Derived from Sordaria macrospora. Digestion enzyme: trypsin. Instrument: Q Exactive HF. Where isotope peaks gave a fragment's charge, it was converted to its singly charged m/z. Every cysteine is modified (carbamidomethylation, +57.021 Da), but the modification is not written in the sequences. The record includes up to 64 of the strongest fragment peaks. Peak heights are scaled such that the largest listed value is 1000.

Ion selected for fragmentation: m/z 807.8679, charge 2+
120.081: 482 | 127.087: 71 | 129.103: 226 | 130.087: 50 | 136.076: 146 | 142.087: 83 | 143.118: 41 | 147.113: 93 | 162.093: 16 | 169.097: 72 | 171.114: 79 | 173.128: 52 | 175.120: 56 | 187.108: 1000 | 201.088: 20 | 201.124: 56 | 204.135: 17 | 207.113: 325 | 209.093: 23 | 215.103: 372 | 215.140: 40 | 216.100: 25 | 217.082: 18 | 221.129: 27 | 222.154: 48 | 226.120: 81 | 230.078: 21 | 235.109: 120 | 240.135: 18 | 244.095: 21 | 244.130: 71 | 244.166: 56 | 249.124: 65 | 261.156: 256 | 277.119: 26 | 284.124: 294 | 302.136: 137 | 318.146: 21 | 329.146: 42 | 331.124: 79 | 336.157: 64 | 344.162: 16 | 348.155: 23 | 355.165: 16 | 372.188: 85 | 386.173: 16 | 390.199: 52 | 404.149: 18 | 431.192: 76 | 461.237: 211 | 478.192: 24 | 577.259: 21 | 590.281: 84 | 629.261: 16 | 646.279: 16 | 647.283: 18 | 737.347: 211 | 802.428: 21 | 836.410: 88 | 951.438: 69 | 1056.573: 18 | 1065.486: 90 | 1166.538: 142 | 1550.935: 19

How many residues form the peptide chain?
14 amino acid residues.

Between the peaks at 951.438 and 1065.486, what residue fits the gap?
A gap of 114.048 fits asparagine (N), residue mass 114.043.

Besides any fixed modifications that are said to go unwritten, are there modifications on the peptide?
No modifications to list.

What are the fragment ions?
{"147.113": "y1", "261.156": "y2", "390.199": "y3", "461.237": "y4", "590.281": "y5", "737.347": "y6", "836.410": "y7", "951.438": "y8", "1065.486": "y9", "1166.538": "y10", "215.103": "b2", "302.136": "b3", "129.103": "y1-18", "130.087": "y1-17", "244.130": "y2-17", "372.188": "y3-18", "284.124": "b3-18", "431.192": "b4-18", "646.279": "b6-18", "187.108": "a2", "201.088": "internal EA", "207.113": "internal SF-28", "216.100": "internal TN", "221.129": "internal FT-28", "230.078": "internal ND", "235.109": "internal SF", "244.095": "internal EN", "249.124": "internal FT", "277.119": "internal FE", "318.146": "internal SFT-18", "329.146": "internal NDV", "331.124": "internal TND", "336.157": "internal SFT", "348.155": "internal FEA", "478.192": "internal FTND", "120.081": "imm(F)"}

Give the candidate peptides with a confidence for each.
DVSFTNDVFEAENK [0.99]

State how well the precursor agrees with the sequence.
The error is +0.2 ppm, given a calculated m/z of 807.8677.

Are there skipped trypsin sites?
No missed sites.